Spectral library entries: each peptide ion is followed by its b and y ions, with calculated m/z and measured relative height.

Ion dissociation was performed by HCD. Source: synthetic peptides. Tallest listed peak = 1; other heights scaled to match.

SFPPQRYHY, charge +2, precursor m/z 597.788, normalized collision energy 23
182.081 | 0.05 y1
235.108 | 0.04 b2
319.140 | 0.01 y2
332.160 | 0.01 b3
432.212 | 0.02 y6^2+
480.738 | 1.00 y7^2+
507.251 | 0.06 b8^2+
554.272 | 0.02 y8^2+
713.373 | 0.01 b6
863.416 | 0.08 y6
876.436 | 0.01 b7
960.469 | 0.12 y7

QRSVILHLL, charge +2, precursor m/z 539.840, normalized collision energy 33
132.102 | 0.01 y1
245.186 | 0.07 y2
285.167 | 0.01 b2
292.679 | 0.01 b5^2+
349.221 | 0.02 b6^2+
372.199 | 0.01 b3
382.245 | 0.07 y3
417.751 | 0.66 b7^2+
471.267 | 0.03 b4
474.293 | 0.14 b8^2+
495.329 | 0.01 y4
584.352 | 0.17 b5
608.413 | 0.01 y5
697.436 | 1.00 b6
794.513 | 0.01 y7
834.494 | 0.16 b7

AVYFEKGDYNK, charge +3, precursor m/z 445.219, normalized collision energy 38
147.113 | 0.60 y1
171.113 | 0.58 b2
261.156 | 0.61 y2
334.176 | 0.02 b3
362.685 | 0.13 y6^2+
424.219 | 0.64 y3
427.206 | 0.05 y7^2+
481.245 | 0.04 b4
500.740 | 0.11 y8^2+
539.246 | 0.17 y4
582.272 | 0.04 y9^2+
594.272 | 0.03 b10^2+
596.267 | 1.00 y5
724.362 | 0.57 y6
853.405 | 0.32 y7
1000.473 | 0.15 y8

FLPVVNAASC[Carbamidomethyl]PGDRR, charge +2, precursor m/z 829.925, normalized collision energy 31
175.119 | 0.40 y1
261.160 | 0.11 b2
331.220 | 0.66 y2
358.213 | 0.07 b3
457.281 | 0.03 b4
495.233 | 0.02 y9^2+
556.349 | 0.02 b5
600.321 | 0.03 y5
699.849 | 1.00 y13^2+
756.391 | 0.07 y14^2+
918.421 | 0.02 y8
1059.529 | 0.25 b10
1103.501 | 0.07 y10
1202.569 | 0.02 y11
1328.630 | 0.08 b13
1398.691 | 0.03 y13

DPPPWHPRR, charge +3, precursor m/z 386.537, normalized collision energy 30
175.119 | 0.17 y1
213.087 | 0.08 b2
214.640 | 0.01 y3^2+
283.169 | 0.04 y4^2+
310.140 | 0.01 b3
376.209 | 0.06 y5^2+
424.736 | 0.68 y6^2+
428.273 | 0.09 y3
473.262 | 1.00 y7^2+
521.788 | 0.01 y8^2+
565.332 | 0.03 y4
751.411 | 0.03 y5
848.464 | 0.03 y6

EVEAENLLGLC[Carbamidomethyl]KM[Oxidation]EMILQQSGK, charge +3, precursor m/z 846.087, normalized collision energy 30
147.113 | 0.49 y1
204.134 | 0.29 y2
229.118 | 0.62 b2
291.166 | 0.70 y3
358.161 | 0.23 b3
419.225 | 0.49 y4
547.283 | 0.52 y5
654.836 | 0.19 y11^2+
660.367 | 0.75 y6
734.852 | 0.27 y12^2+
773.452 | 0.48 y7
785.368 | 0.21 b7
791.393 | 0.25 y13^2+
819.904 | 1.00 y14^2+
876.446 | 0.71 y15^2+
904.492 | 0.31 y8
932.988 | 0.36 y16^2+
990.010 | 0.43 y17^2+
1033.535 | 0.28 y9
1054.531 | 0.52 y18^2+
1090.050 | 0.41 y19^2+
1123.547 | 0.27 b19^2+
1154.571 | 0.32 y20^2+
1180.570 | 0.28 y10

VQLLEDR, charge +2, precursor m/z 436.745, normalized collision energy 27
175.119 | 0.14 y1
228.134 | 0.84 b2
266.640 | 0.05 y4^2+
290.146 | 0.17 y2
323.182 | 0.01 y5^2+
341.218 | 0.11 b3
387.211 | 0.05 y6^2+
419.188 | 0.17 y3
454.302 | 0.01 b4
532.273 | 0.34 y4
645.357 | 1.00 y5
773.415 | 0.09 y6